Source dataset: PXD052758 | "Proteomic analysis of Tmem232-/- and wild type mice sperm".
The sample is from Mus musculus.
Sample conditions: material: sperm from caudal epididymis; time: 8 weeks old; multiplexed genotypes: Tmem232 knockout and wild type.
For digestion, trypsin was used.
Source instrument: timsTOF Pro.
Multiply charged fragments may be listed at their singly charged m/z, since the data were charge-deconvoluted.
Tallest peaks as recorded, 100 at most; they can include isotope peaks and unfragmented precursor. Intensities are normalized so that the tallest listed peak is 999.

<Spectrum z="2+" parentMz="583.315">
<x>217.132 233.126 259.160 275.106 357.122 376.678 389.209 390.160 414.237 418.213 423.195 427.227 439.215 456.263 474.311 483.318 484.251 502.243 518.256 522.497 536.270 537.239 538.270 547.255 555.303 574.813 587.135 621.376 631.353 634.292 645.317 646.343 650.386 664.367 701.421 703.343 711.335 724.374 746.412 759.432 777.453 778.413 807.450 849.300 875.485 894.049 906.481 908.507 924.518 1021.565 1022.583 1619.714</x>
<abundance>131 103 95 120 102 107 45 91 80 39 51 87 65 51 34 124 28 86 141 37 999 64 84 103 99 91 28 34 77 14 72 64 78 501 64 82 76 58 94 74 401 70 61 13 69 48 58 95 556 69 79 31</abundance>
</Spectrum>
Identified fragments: 439.215: y3 +YEK, 536.270: y4 +P, 664.367: y5 +K, 777.453: y6 +I, 924.518: y7 +F, 1021.565: y8 +P, 518.256: y4-18, 646.343: y5-18, 759.432: y6-18, 484.251: b5-18, 574.813: precursor-17(2+)
Likeliest peptide: GSPFIKPYEK (prob. 99%)
Modified residues: none; Molecular formula: C56H84N12O15; Calculated mass: 1164.6179 Da; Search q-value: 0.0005; Neutral mass: 1164.615 Da; Order taken from the database: G1-S2, Y8-K10